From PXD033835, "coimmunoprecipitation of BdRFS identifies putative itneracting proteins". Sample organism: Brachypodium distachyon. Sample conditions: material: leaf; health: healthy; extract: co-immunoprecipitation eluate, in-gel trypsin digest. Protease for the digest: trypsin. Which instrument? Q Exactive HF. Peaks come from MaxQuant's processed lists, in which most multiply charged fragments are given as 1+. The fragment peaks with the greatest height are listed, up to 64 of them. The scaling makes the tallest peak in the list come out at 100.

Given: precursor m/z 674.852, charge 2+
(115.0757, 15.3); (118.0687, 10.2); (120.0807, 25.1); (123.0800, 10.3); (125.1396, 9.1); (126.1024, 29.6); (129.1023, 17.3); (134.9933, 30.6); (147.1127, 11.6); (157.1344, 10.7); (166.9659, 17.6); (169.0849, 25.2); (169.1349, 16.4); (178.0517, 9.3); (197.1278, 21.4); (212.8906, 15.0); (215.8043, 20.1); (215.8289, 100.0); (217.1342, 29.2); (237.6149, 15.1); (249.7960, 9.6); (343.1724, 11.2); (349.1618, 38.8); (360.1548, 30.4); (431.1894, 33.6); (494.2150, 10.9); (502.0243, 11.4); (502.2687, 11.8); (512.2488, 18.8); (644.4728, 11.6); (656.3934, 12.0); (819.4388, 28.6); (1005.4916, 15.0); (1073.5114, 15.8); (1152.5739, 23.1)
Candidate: VPFDAPPLSMFK (good)
Mods: none; Elemental formula: C65H97N13O16S; Calculated mass: 1347.6897 Da
Explained peaks:
147.1127,y1
512.2488,y4
819.4388,y7
1005.4916,y9
1152.5739,y10
197.1278,b2
129.1023,y1-H2O
169.1349,a2
360.1548,int(PFD)
431.1894,int(PFDA)
120.0807,immonium F